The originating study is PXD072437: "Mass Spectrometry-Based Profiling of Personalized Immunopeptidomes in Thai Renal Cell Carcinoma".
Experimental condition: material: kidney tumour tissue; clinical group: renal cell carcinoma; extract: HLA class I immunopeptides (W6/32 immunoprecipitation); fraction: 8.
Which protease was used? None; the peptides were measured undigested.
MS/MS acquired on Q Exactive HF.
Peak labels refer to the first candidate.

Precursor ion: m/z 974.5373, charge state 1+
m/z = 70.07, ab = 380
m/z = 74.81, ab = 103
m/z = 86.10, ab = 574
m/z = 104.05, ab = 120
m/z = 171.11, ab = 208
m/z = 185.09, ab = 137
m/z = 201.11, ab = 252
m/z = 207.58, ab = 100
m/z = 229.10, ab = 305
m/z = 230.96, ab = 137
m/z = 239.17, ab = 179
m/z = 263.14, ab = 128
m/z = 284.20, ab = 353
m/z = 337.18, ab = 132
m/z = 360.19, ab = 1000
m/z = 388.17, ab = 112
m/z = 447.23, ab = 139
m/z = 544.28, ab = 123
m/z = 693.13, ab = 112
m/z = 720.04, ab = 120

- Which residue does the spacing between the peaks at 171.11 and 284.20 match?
  Spacing 113.09 -> leucine or isoleucine (L/I), residue mass 113.08.

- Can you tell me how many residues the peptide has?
  It has 9 residues.

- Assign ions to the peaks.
  263.14 [y2 +ML], 360.19 [y3 +P], 447.23 [y4 +S], 544.28 [y5 +P], 171.11 [b2 +VA], 284.20 [b3 +I], 185.09 [int. PS], 201.11 [int. PM-CO], 229.10 [int. PM], 70.07 [P immonium], 86.10 [L/I immonium], 104.05 [M immonium]

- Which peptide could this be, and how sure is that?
  VAIFPSPML (confidence 0.99)